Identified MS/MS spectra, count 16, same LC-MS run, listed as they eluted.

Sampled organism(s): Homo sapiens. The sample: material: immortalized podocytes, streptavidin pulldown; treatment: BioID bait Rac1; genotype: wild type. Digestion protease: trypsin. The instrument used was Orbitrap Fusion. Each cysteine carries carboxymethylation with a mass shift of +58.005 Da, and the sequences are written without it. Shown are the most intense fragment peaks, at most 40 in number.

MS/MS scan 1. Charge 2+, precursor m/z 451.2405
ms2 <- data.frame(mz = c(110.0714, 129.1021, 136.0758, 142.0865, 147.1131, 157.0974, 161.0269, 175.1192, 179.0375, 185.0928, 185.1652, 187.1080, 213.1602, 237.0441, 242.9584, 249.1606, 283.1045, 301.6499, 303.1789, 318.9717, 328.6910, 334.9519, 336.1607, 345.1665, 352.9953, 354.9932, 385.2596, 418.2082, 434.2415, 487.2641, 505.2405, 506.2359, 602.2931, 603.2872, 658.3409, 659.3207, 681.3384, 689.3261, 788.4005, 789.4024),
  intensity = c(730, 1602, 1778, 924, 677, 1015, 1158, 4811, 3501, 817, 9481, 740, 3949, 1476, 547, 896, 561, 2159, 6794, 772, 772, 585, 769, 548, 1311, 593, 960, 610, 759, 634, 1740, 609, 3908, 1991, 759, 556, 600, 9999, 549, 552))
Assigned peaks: y1 175.1192, y2 303.1789, y3 418.2082, y4 505.2405, y5 602.2931, y5^2+ 301.6499, y6 689.3261, y6^2+ 345.1665, y7 788.4005, b2 213.1602, y6-18^2+ 336.1607, a2 185.1652, int(SP-28) 157.0974, int(SP) 185.0928, int(VS) 187.1080, y7 isotope 789.4024
Likeliest peptide: LVSPSDQR (99%)
Error: -0.1 ppm
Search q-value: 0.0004
Residues whose order the peaks leave open: none

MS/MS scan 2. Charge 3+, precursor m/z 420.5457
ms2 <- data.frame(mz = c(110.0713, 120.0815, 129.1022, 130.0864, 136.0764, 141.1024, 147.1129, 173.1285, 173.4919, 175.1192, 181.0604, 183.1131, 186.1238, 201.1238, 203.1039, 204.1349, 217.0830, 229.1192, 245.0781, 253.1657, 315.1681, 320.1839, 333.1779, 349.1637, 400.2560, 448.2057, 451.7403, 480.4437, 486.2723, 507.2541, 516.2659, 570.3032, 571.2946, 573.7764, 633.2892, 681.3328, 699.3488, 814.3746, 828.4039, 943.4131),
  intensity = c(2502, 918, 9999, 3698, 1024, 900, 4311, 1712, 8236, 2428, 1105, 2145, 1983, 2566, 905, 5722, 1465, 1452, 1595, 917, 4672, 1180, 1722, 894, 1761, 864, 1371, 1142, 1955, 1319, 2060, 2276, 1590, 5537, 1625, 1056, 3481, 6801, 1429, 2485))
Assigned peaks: y1 147.1129, y2 204.1349, y3 333.1779, y4 448.2057, y6 633.2892, y8^2+ 451.7403, y9^2+ 516.2659, y10^2+ 573.7764, b2 229.1192, y1-18 129.1022, y1-17 130.0864, y2-18 186.1238, y3-18 315.1681, y9-18^2+ 507.2541, a2 201.1238
Likeliest peptide: LDELRGQDEGK (99%)
Error: -0.1 ppm
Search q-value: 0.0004
Residues whose order the peaks leave open: L4-R5, G6-Q7

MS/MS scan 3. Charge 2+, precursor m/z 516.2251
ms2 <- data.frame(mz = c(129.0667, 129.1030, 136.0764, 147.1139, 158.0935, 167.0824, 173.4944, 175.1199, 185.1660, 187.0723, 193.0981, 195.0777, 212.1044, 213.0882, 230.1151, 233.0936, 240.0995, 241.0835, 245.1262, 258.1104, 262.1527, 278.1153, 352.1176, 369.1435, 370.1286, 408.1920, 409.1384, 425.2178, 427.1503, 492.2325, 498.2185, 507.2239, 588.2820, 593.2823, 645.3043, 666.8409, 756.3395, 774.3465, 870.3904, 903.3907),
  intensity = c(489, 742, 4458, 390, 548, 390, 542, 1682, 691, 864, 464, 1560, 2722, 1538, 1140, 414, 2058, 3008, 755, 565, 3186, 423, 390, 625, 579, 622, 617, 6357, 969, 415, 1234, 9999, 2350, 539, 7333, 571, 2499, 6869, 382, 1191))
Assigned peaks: y1 175.1199, y2 262.1527, y3 425.2178, y4 588.2820, y5 645.3043, y6 774.3465, y7 903.3907, b2 258.1104, y1-17 158.0935, y2-17 245.1262, y3-17 408.1920, y6-18 756.3395, b2-18 240.0995, b2-17 241.0835, b3-18 369.1435, b3-17 370.1286, b4-17 427.1503, a2 230.1151, precursor-18^2+ 507.2239, int(EG) 187.0723, immonium Y 136.0764
Likeliest peptide: QEEGYYSR (99%)
Error: +0.1 ppm
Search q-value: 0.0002
Residues whose order the peaks leave open: none

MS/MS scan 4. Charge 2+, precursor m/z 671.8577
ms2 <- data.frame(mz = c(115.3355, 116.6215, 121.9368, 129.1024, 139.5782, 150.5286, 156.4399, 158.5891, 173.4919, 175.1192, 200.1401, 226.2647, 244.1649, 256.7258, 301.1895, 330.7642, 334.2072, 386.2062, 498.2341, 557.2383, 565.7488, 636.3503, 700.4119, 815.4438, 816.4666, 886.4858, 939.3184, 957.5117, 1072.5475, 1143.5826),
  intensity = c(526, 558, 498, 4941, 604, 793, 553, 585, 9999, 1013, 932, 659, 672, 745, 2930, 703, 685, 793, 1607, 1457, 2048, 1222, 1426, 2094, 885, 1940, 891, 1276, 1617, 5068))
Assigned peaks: y1 175.1192, y7 700.4119, y8 815.4438, y9 886.4858, y10 957.5117, y11 1072.5475, y12 1143.5826, y13^2+ 636.3503, b2 200.1401, b4 386.2062
Likeliest peptide: AKADAADQAALAAR (99%)
Error: +0.6 ppm
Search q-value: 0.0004
Residues whose order the peaks leave open: Q8-A13

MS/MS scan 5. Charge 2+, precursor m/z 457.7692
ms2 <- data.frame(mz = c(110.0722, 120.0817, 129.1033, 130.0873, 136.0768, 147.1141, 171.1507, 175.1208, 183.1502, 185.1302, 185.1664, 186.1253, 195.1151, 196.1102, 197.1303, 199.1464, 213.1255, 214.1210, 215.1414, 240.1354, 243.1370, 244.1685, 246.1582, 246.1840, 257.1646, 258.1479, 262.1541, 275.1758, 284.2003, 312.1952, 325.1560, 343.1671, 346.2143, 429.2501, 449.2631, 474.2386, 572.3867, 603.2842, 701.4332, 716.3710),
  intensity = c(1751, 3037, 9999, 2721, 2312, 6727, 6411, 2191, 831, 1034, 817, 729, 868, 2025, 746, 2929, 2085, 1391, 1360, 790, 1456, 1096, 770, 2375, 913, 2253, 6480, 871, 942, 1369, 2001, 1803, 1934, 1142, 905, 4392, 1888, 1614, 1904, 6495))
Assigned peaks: y1 147.1141, y2 275.1758, y5 572.3867, y6 701.4332, b2 214.1210, b3 343.1671, y1-18 129.1033, y1-17 130.0873, y2-18 257.1646, y2-17 258.1479, b2-18 196.1102, b3-18 325.1560, a2 186.1253, precursor-17^2+ 449.2631
Likeliest peptide: VNELAIQK (90%)
Error: +0.6 ppm
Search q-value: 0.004
Residues whose order the peaks leave open: V1-N2, L4-I6

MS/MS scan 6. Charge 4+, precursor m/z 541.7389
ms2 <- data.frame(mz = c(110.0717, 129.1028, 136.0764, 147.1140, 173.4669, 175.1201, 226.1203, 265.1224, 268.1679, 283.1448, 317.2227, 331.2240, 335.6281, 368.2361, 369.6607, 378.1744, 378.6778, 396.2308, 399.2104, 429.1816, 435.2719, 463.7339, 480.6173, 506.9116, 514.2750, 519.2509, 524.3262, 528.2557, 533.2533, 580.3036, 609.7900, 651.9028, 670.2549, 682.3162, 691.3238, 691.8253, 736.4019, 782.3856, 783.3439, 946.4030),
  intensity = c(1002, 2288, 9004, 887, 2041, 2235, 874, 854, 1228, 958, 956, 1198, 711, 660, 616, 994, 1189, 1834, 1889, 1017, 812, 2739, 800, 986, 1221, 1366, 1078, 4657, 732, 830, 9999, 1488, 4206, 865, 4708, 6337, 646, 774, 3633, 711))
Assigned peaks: y1 175.1201, y2 331.2240, y6^2+ 399.2104, y7^2+ 463.7339, y8^2+ 528.2557, y9^2+ 609.7900, y10^2+ 691.3238, b6 670.2549, b6^2+ 335.6281, b7 783.3439, b8 946.4030, y4-17 580.3036, y8-18^2+ 519.2509, y10-18^2+ 682.3162, immonium H 110.0717, immonium Y 136.0764, y10^2+ isotope 691.8253
Likeliest peptide: DSSHNELYYEEAEHERR (99%)
Error: +0.5 ppm
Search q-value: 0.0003
Residues whose order the peaks leave open: D1-E6, A12-E15

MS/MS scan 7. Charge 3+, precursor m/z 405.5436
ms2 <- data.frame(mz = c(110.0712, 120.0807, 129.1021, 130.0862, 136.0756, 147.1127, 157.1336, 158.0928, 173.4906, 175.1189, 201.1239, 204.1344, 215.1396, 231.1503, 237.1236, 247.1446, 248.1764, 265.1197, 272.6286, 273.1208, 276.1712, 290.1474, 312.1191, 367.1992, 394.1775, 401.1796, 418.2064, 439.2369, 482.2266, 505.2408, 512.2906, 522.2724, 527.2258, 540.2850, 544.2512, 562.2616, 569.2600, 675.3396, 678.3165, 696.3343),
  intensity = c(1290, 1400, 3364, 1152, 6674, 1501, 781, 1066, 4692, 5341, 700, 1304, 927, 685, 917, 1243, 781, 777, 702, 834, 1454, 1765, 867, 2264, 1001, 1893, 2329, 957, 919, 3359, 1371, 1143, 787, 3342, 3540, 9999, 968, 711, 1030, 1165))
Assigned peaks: y1 175.1189, y2 290.1474, y3 418.2064, y4 505.2408, y5 562.2616, y6 675.3396, b2 276.1712, b4 540.2850, y1-17 158.0928, y2-17 273.1208, y3-17 401.1796, y5-18 544.2512, y5-18^2+ 272.6286, b4-18 522.2724, a2 248.1764, a4 512.2906, int(TY-28) 237.1236, int(TY) 265.1197, immonium F 120.0807, immonium Y 136.0756
Likeliest peptide: KFTYLGSQDR (99%)
Error: -0.1 ppm
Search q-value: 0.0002
Residues whose order the peaks leave open: K1-F2, T3-Y4

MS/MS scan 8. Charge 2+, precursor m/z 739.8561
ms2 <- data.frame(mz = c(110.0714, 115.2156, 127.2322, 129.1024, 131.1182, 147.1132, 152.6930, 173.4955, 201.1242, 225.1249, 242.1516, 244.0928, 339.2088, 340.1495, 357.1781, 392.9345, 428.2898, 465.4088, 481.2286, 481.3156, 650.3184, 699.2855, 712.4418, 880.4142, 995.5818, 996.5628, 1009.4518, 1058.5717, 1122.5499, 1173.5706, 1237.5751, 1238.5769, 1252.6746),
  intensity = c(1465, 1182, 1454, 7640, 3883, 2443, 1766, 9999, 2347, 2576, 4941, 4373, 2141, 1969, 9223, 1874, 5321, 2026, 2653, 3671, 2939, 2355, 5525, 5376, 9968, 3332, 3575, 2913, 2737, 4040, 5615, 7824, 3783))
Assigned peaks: y1 147.1132, y5 650.3184, y7 880.4142, y8 1009.4518, y9 1122.5499, y10 1237.5751, b2 242.1516, b3 357.1781, y1-18 129.1024, y10-64 1173.5706, b2-17 225.1249, b3-17 340.1495, y10 isotope 1238.5769
Likeliest peptide: IQDLETENM[Oxidation]ELK (99%)
Error: +0.4 ppm
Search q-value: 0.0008
Residues whose order the peaks leave open: I1-Q2, T6-E7, N8-L11

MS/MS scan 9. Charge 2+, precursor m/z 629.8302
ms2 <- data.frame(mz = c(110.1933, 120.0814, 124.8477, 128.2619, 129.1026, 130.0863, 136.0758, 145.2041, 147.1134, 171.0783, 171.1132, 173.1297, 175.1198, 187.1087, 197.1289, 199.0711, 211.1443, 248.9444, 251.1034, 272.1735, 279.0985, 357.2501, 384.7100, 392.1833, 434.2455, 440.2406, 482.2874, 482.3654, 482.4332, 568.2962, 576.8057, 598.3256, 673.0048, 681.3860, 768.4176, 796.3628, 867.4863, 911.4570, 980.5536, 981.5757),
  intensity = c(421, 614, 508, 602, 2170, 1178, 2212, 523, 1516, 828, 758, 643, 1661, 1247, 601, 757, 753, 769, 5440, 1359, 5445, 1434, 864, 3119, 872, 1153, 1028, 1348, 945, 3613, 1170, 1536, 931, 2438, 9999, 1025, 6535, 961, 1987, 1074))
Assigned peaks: y1 175.1198, y3 440.2406, y4 568.2962, y5 681.3860, y6 768.4176, y6^2+ 384.7100, y7 867.4863, y7^2+ 434.2455, y8 980.5536, b2 279.0985, b3 392.1833, a2 251.1034, int(VS) 187.1087, immonium Y 136.0758
Likeliest peptide: DYLVSLQHQR (99%)
Error: -0.6 ppm
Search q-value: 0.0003
Residues whose order the peaks leave open: D1-Y2, H8-Q9

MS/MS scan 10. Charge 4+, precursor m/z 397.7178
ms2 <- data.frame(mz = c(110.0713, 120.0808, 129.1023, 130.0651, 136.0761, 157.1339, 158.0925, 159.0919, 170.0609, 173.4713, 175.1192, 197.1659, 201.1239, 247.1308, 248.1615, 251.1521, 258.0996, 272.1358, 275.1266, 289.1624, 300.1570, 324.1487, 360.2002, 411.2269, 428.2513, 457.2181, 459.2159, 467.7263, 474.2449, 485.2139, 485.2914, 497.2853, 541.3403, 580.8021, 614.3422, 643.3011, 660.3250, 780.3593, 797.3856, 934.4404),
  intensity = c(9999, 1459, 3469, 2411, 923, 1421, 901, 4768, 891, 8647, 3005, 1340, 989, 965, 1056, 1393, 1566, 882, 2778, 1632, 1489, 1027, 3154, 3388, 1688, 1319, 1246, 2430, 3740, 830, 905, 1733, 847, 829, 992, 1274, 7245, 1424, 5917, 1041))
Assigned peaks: y1 175.1192, y2 289.1624, y3 360.2002, y4 474.2449, y5 660.3250, y6 797.3856, y7 934.4404, y7^2+ 467.7263, y9^2+ 580.8021, b4 428.2513, b5 541.3403, y1-17 158.0925, y2-17 272.1358, y4-17 457.2181, y5-17 643.3011, y6-17 780.3593, y7-17^2+ 459.2159, b4-17 411.2269, int(HH-28) 247.1308, int(IH) 251.1521, int(HH) 275.1266, int(LAD) 300.1570, int(HW) 324.1487, immonium H 110.0713, immonium W 159.0919
Likeliest peptide: KLADIIHHWNANR (99%)
Error: -0.6 ppm
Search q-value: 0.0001
Residues whose order the peaks leave open: K1-D4

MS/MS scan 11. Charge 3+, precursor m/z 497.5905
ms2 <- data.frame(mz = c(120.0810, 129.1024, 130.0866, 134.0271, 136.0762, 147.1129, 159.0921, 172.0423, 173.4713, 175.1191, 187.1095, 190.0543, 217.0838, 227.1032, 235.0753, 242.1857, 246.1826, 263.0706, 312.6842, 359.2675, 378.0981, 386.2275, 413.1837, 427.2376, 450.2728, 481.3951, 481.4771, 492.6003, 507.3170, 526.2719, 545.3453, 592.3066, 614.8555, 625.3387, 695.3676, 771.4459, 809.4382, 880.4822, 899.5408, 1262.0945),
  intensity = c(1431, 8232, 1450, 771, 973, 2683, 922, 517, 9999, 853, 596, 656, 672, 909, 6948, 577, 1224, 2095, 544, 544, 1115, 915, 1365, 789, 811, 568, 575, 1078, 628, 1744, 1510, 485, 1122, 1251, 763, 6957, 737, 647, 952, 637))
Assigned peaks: y1 147.1129, y2 246.1826, y3 359.2675, y4 545.3453, y6 771.4459, y6^2+ 386.2275, y7 899.5408, y7^2+ 450.2728, y10^2+ 614.8555, y11^2+ 695.3676, b2 263.0706, y1-18 129.1024, y1-17 130.0866, a2 235.0753, int(TD) 217.0838, int(PE) 227.1032, int(IK) 242.1857, int(CTD) 378.0981, int(PEW) 413.1837, int(PEWL) 526.2719, int(PEWLV) 625.3387, immonium W 159.0921
Likeliest peptide: TCTDIKPEWLVK (99%)
Error: +0.7 ppm
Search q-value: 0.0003
Residues whose order the peaks leave open: T3-I5, P7-E8

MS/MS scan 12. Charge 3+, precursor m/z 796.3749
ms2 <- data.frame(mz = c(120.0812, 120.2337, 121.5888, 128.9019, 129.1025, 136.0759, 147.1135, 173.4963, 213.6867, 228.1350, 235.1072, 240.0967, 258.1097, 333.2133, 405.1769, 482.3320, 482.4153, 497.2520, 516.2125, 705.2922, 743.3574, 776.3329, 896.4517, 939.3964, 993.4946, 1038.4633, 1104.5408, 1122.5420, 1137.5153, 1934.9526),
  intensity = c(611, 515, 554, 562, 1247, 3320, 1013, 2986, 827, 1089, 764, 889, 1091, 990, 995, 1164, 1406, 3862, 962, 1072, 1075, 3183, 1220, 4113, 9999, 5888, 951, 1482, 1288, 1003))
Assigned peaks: y1 147.1135, y3 333.2133, y8 896.4517, y9 993.4946, y9^2+ 497.2520, y10 1122.5420, b7 705.2922, b8 776.3329, b9 939.3964, b10 1038.4633, b11 1137.5153, y1-18 129.1025, y10-18 1104.5408, int(VQ) 228.1350, int(AY) 235.1072, int(QE) 258.1097, immonium Y 136.0759
Likeliest peptide: KDGSCGVAYVVQEPGDYEVSVK (90%)
Error: +1.3 ppm
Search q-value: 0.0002
Residues whose order the peaks leave open: K1-V7, G15-V19, S20-V21

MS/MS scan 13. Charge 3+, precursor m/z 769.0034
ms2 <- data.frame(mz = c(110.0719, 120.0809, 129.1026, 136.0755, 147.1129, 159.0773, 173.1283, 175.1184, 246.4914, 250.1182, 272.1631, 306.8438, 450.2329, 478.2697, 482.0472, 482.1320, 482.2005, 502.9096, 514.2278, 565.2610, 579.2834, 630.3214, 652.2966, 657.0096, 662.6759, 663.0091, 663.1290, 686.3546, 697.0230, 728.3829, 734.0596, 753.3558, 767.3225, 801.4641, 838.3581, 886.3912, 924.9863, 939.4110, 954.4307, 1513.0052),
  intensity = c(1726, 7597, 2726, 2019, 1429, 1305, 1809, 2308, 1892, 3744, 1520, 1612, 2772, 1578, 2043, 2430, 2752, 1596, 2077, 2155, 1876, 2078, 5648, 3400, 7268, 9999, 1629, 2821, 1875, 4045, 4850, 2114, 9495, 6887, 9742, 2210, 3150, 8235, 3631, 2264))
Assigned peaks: y1 175.1184, y4 450.2329, y5 565.2610, y6 652.2966, y7 767.3225, y8 838.3581, y9 939.4110, b2 159.0773, b3 272.1631, b9-18 886.3912, immonium F 120.0809
Likeliest peptide: SALEAESESLDSFTADSDSTSR (90%)
Error: +0.3 ppm
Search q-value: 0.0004
Residues whose order the peaks leave open: S1-A2, E4-F13, S19-S21

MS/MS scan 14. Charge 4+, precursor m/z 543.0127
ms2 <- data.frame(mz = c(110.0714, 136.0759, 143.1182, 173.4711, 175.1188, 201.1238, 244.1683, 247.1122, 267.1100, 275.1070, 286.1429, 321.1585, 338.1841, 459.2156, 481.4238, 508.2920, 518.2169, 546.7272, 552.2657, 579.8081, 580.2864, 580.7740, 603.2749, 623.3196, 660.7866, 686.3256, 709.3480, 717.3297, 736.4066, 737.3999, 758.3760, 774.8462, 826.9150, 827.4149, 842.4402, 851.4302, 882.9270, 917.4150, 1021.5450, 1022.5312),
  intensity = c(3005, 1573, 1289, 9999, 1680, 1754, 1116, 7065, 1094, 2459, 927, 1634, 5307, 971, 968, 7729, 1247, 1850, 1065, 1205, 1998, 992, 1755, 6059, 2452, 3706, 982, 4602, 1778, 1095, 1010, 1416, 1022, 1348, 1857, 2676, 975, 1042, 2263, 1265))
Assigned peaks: y1 175.1188, y2 338.1841, y4 508.2920, y5 623.3196, y6 736.4066, y7 851.4302, y9 1021.5450, y10^2+ 579.8081, y13^2+ 758.3760, y14^2+ 826.9150, b2 275.1070, b10^2+ 603.2749, b12^2+ 717.3297, y2-17 321.1585, y15-17^2+ 882.9270, a2 247.1122, int(EH) 267.1100, int(GLD) 286.1429, immonium H 110.0714, immonium Y 136.0759, y14^2+ isotope 827.4149
Likeliest peptide: LCIEHVEEHGLDIDGIYR (99%)
Error: +0.4 ppm
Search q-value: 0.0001
Residues whose order the peaks leave open: L1-C2, I3-E4, V6-E8, G15-I16

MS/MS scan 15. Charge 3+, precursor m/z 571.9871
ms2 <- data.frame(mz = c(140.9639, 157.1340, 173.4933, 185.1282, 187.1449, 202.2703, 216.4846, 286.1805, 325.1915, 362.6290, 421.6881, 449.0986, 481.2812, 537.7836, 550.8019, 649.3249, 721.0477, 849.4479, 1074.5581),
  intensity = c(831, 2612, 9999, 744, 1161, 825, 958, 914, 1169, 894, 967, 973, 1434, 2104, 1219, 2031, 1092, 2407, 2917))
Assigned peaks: y5 649.3249, y7 849.4479, y9 1074.5581, y9^2+ 537.7836, b2 185.1282, b3 286.1805, a2 157.1340
Likeliest peptide: AITIAGIPQSIIECVK (90%)
Error: +0.7 ppm
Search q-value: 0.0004
Residues whose order the peaks leave open: A1-I2, I4-I7, P8-Q9, S10-I11, I12-K16

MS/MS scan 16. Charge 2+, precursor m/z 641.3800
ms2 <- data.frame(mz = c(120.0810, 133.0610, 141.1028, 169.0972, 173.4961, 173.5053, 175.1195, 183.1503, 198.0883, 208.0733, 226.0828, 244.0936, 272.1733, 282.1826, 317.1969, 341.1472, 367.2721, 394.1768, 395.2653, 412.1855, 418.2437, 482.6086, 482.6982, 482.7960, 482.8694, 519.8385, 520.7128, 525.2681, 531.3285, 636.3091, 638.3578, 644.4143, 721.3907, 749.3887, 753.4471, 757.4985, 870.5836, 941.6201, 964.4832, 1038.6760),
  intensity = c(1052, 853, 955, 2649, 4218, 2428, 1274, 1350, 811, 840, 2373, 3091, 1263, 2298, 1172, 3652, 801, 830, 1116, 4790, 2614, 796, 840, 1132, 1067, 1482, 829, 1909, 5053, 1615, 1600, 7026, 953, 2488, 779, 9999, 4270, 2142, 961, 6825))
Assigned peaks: y1 175.1195, y4 531.3285, y5 644.4143, y6 757.4985, b6 525.2681, b7 638.3578, a3 282.1826
Likeliest peptide: [Gln->pyro-Glu]-QVVTGGIIDLKR (90%)
Error: +0.2 ppm
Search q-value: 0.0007
Residues whose order the peaks leave open: Q1-G6, D9-K11